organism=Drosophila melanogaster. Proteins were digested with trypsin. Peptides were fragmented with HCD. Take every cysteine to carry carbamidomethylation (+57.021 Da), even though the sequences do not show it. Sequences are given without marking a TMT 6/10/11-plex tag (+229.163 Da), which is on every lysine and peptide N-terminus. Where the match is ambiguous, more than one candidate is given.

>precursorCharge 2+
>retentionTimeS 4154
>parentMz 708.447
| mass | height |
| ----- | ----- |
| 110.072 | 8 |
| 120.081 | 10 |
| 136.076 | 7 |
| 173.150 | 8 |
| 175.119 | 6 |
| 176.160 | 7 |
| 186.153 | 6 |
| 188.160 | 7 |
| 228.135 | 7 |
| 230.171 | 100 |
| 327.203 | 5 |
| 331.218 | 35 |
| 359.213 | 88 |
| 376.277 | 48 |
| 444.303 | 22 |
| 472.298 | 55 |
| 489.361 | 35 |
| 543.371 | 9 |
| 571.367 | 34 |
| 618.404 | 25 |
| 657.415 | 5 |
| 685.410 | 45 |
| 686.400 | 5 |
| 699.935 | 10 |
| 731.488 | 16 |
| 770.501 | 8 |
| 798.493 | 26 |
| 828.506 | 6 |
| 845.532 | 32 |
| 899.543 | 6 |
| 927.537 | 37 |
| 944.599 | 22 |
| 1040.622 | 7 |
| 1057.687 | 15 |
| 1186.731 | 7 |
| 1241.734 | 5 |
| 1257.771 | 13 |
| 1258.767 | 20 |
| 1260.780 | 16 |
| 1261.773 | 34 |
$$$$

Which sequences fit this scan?
EIVNLELK 0.99

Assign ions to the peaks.
376.277 y1 +K, 489.361 y2 +L, 618.404 y3 +E, 731.488 y4 +L, 845.532 y5 +N, 944.599 y6 +V, 1057.687 y7 +I, 359.213 b1 +E, 472.298 b2 +I, 571.367 b3 +V, 685.410 b4 +N, 798.493 b5 +L, 927.537 b6 +E, 1040.622 b7 +L, 828.506 y5-NH3, 331.218 a1, 444.303 a2, 543.371 a3, 657.415 a4, 770.501 a5, 899.543 a6, 699.935 parent-NH3++, 228.135 int. NL, 327.203 int. IVN, 230.171 whole tag